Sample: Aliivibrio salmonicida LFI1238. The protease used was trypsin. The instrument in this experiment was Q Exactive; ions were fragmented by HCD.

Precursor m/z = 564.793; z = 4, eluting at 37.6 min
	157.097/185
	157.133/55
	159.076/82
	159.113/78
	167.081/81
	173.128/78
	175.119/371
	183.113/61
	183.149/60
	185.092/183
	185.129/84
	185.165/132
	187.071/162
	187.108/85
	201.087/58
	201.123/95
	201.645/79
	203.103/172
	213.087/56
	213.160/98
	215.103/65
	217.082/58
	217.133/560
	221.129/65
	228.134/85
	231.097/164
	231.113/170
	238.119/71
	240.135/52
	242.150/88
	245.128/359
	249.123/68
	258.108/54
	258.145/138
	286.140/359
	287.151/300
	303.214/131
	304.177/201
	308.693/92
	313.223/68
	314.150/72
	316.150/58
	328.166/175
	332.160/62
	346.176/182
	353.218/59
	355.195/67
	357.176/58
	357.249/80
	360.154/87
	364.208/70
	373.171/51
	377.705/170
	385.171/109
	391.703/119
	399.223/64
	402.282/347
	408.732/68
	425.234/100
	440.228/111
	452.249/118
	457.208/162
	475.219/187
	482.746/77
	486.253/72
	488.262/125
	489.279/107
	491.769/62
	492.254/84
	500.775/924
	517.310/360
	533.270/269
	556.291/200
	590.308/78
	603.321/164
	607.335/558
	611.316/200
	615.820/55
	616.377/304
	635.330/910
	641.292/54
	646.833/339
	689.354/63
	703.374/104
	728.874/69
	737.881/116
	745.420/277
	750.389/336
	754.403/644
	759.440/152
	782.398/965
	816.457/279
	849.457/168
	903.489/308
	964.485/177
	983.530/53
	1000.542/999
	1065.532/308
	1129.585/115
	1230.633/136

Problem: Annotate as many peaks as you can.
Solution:
175.119 y1
303.214 y2
402.282 y3
201.645 y3²⁺
517.310 y4
616.377 y5
308.693 y5²⁺
745.420 y6
816.457 y7
408.732 y7²⁺
903.489 y8
452.249 y8²⁺
1000.542 y9
500.775 y9²⁺
1129.585 y10
1230.633 y11
615.820 y11²⁺
689.354 y12²⁺
737.881 y13²⁺
492.254 y13³⁺
304.177 b2
488.262 b4
635.330 b5
782.398 b6
391.703 b6²⁺
440.228 b7²⁺
364.208 y6-H2O²⁺
491.769 y9-H2O²⁺
556.291 y10-H2O²⁺
728.874 y13-H2O²⁺
287.151 b2-NH3
607.335 a5
754.403 a6
157.097 int PS-CO
159.076 int SA
167.081 int PS-H2O
185.092 int PS
187.108 int VD-CO
201.087 int AE
203.103 int TE-CO
213.087 int TE-H2O
215.103 int VD
217.133 int FP-CO
221.129 int FT-CO
231.097 int TE
231.113 int FT-H2O
245.128 int FP
249.123 int FT
314.150 int PSF-H2O
328.166 int PFT-H2O
332.160 int PSF
346.176 int PFT
385.171 int EPSA
475.219 int PFTE

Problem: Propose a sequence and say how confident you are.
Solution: FRPSFFPFTEPSAEVDVKR 0.99
Probably co-isolated: ADVLAGVTDVFNGKER (3+), giving b2 187.071, b3 286.140, b4 399.223, y4 489.279, y5 603.321, y6 750.389, y7 849.457, y8 964.485, y9 1065.532